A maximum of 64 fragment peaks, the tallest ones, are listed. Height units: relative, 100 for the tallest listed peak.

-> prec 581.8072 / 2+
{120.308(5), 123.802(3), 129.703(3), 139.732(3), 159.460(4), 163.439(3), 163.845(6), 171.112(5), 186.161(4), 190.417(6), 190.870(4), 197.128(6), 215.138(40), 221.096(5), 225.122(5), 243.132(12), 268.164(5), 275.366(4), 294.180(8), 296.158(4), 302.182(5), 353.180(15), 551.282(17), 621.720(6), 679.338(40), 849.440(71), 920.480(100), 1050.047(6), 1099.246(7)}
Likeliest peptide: ELAGLQEQFK - confident
PTMs: none
Formula: C52H83N13O17
Monoisotopic mass: 1161.6030 Da
Intensity explained: 79%
Backbone bonds with an ion: 5 of 9
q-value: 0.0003
Residues whose order the peaks leave open: E1-L2, G4-L5, E7-Q8, F9-K10
Matched peaks: 171.112: int. GL, 215.138: a2, 225.122: b2-H2O, 243.132: b2, 294.180: y2, 296.158: b3-H2O, 353.180: b4-H2O, 551.282: y4, 679.338: y5, 849.440: y7, 920.480: y8

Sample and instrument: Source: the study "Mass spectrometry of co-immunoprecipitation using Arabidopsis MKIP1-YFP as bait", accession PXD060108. The sample originates from Arabidopsis thaliana. Sample conditions: strain: Col-0; extract: anti-YFP co-immunoprecipitate. Proteins were proteolysed with trypsin. MS/MS acquired on Q Exactive. Charge deconvolution was applied to those fragments whose charge was readable.